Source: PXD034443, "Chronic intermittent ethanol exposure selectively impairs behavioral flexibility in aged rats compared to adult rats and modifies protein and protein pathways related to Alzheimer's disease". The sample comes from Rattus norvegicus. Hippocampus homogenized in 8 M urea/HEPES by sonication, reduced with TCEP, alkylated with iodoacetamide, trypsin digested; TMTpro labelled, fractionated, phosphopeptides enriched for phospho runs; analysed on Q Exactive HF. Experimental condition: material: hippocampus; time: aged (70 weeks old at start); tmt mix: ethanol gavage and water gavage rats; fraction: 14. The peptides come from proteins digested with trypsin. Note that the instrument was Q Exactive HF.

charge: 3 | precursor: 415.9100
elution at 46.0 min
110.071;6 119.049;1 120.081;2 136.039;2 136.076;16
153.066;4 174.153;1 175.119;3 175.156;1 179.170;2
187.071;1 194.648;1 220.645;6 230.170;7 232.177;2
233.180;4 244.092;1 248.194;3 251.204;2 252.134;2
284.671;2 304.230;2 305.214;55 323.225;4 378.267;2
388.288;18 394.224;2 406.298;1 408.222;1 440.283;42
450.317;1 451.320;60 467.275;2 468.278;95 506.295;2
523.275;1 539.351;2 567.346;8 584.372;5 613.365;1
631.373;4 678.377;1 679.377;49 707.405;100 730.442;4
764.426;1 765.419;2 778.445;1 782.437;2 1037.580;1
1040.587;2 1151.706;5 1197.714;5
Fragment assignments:
175.119  y(1) +R
679.377  y(5)
778.445  y(6) +V
468.278  b(1) +[TMTpro]-Y
567.346  b(2) +V
440.283  a(1)
539.351  a(2)
136.076  Imm-Y
305.214  tag ion
Interpretation: [TMTpro]-YVLDYLR (prob. 0.65)
Observed mass: 1244.708 Da